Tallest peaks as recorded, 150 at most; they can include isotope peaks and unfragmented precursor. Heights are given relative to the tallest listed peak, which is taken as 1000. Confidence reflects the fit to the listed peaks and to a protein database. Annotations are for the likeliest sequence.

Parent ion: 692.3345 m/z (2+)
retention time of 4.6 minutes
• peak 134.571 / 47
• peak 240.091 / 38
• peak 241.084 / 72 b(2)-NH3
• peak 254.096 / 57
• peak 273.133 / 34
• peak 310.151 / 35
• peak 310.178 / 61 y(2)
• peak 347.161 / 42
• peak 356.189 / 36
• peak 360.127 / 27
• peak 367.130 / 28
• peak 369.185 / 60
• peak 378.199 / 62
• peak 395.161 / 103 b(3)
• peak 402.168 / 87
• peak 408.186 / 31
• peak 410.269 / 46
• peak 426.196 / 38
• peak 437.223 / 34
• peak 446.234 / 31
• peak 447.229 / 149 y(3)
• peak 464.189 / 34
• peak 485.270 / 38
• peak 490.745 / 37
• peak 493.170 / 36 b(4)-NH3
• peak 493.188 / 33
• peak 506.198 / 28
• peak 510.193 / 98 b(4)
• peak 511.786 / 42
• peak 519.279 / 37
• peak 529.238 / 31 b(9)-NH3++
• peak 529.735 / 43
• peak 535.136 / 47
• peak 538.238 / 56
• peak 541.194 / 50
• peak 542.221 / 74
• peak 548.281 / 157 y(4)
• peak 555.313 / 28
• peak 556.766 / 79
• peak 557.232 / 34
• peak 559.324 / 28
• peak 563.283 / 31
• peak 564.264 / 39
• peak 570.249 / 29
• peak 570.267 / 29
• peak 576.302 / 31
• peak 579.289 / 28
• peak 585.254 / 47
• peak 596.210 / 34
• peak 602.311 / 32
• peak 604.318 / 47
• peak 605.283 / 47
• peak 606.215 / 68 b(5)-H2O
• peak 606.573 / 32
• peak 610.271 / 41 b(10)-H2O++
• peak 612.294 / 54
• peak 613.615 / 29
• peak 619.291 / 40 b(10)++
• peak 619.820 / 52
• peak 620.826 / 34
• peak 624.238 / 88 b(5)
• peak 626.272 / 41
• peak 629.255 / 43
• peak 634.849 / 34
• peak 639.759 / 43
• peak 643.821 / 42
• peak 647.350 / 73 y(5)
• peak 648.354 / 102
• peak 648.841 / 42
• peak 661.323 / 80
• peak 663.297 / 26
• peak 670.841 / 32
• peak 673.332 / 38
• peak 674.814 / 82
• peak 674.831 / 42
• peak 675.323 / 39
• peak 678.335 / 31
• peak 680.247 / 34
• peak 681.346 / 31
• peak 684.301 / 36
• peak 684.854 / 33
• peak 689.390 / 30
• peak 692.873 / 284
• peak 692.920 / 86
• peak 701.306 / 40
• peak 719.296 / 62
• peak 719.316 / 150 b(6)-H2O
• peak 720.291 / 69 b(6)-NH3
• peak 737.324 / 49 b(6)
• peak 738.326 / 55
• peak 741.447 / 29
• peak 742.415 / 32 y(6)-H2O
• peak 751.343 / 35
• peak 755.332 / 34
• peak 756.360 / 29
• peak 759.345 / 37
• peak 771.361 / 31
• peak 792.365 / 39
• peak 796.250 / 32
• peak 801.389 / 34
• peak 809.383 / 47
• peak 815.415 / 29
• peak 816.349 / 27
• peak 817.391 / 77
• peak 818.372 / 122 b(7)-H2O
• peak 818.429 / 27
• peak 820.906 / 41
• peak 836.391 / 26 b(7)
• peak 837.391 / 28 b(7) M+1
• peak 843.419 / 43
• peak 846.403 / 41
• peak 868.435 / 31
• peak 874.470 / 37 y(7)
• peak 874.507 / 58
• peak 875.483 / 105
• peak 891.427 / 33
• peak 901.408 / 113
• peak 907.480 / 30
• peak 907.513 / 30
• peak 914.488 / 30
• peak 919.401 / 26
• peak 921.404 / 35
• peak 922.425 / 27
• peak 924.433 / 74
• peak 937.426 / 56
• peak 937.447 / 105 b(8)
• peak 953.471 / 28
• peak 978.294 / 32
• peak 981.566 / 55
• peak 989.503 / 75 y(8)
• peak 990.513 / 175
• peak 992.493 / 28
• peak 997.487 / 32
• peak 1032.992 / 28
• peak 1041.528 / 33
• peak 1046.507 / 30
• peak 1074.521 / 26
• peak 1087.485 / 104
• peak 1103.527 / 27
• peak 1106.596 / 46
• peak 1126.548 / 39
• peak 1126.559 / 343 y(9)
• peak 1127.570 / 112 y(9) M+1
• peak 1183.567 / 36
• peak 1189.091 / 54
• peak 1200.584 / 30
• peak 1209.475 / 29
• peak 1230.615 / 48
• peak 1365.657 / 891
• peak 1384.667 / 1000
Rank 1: EQHDNIVTHYK [99%]
Modified residues: none
Elemental formula: C60H90N18O20
Theoretical neutral mass: 1382.6579 Da
Mass error: -2.5 ppm
Intensity explained: 22%
Backbone bonds with an ion: 9 of 10
Measured neutral mass: 1382.654 Da

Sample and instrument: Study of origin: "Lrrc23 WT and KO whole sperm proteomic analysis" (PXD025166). The sample derives from Mus musculus. Digest: trypsin. The spectra were recorded on timsTOF Pro.